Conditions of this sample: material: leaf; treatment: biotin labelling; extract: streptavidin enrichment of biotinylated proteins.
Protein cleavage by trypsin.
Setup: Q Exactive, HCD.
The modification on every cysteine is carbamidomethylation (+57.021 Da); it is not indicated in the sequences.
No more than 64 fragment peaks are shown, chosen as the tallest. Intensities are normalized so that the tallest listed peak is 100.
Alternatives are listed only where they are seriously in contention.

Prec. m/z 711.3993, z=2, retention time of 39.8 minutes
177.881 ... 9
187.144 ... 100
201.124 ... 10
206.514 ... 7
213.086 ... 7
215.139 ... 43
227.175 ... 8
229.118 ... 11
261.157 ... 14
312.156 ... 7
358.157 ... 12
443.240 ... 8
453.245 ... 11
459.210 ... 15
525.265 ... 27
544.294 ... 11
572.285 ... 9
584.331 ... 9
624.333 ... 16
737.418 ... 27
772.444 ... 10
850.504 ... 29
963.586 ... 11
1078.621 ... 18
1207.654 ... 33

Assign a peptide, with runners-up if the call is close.
TLEDIILVTYNK
ID confidence: 99%

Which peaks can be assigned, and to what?
a2 187.144, b2 215.139, y10 1207.654, y7 850.504, y4 525.265, y6 737.418, y9 1078.621, y5 624.333, b4 459.210, y2 261.157, LED internal 358.157, a5 544.294, y8 963.586, DI internal 229.118, VT internal 201.124, b5 572.285, II internal 227.175

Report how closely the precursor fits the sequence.
The error is +1.9 ppm relative to the theoretical m/z of 711.3979.

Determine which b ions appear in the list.
b2, b4 and b5.

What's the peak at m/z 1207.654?
The ion at m/z 1207.654 is y10, corresponding to the last 10 residues (EDIILVTYNK), charge 1+.